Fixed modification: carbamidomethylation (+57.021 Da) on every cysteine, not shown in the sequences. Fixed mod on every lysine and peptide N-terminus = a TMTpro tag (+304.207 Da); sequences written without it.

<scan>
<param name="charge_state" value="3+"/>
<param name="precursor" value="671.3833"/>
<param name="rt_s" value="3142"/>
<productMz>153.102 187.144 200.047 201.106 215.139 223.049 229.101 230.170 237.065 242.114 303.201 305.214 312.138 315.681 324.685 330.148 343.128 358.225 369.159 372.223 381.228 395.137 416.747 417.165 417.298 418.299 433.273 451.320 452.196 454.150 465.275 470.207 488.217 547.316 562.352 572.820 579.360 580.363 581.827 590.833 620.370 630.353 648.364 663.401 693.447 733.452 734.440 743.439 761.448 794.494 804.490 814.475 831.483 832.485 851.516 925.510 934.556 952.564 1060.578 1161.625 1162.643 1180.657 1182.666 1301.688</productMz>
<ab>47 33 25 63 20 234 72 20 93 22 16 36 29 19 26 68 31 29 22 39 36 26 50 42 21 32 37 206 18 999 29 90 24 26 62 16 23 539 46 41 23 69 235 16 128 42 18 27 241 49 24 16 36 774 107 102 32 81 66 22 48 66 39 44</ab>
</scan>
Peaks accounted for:
187.144: int(TI-CO)
201.106: int(PM-CO)
215.139: int(TI)
229.101: int(PM)
305.214: cleaved tag
312.138: int(PMT-H2O)
330.148: int(PMT)
433.273: b1
451.320: y1
488.217: int(PMTGT)
547.316: b3
562.352: y2-H2O
580.363: y2
581.827: y8-H2O(2+)
590.833: y8(2+)
620.370: a4
630.353: b4-H2O
648.364: b4
693.447: y3
733.452: a5
743.439: b5-H2O
761.448: b5
794.494: y4
804.490: a6
814.475: b6-H2O
832.485: b6
851.516: y5
934.556: y6-H2O
952.564: y6
1060.578: b8
1161.625: b9
1162.643: y8-H2O
1180.657: y8
1301.688: b11-H2O
Putative peptide: QGGTIAPMTGTIEK
Confidence in the match: 0.99
Lower-ranked matches: n/a
PTMs: only the fixed ones
Molecular formula: C75[13C]14H152N18[15N]4O27S
Intensity explained: 60%
Protein: Methylcrotonoyl-CoA carboxylase subunit alpha, mitochondrial (Mccc1, Q99MR8)
Protein's organism: Mus musculus
Neutral mass: 2011.128 Da
Residues the ladder does not order: P7-M8

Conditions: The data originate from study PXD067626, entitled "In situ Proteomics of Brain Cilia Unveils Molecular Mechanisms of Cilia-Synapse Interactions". Origin (species): Mus musculus. Sample details: extract: streptavidin-enriched biotinylated proteins; fraction: fraction 7. Digestion enzyme: trypsin. The fragments were produced by HCD.